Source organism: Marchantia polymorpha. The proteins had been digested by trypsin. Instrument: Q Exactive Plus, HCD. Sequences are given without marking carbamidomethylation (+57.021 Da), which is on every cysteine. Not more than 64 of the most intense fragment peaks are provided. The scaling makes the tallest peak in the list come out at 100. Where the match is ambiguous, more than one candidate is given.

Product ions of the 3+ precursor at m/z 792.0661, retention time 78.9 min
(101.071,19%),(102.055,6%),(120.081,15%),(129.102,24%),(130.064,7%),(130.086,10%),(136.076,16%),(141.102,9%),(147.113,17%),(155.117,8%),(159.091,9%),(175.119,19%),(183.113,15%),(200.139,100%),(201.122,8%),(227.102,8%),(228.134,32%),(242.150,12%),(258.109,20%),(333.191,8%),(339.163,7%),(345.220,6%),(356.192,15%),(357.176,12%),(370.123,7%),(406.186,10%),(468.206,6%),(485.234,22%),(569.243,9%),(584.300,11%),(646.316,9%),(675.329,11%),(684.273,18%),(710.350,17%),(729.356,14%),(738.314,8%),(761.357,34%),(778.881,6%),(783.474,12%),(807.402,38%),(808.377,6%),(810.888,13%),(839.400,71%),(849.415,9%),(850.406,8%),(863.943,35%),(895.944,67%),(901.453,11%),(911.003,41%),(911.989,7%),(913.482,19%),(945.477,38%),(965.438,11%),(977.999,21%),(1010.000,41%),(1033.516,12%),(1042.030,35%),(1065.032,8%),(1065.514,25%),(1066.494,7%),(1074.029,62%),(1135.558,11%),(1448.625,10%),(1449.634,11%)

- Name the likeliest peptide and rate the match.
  {"NIQEVLGVGDRLDQVSQM[+15.9949]SNR": "very high, 99%"}

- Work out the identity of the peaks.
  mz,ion
200.139,a2
839.400,y15^2
895.944,y16^2
1074.029,y19^2
1010.000,y18^2
945.477,y17^2
807.402,y15-CH4SO^2
863.943,y16-CH4SO^2
1042.030,y19-CH4SO^2
761.357,y13^2
228.134,b2
1065.514,y19-NH3^2
485.234,b4
977.999,y18-CH4SO^2
258.109,int(QE)
101.071,immonium Q
175.119,y1
913.482,y17-CH4SO^2
356.192,b3
729.356,y13-CH4SO^2
810.888,y14^2
242.150,int(IQ)
357.176,int(QEV)
675.329,y11^2
584.300,b5
965.438,y8
1065.032,y19-H2O^2
738.314,y6
339.163,b3-NH3
102.055,immonium E
468.206,b4-NH3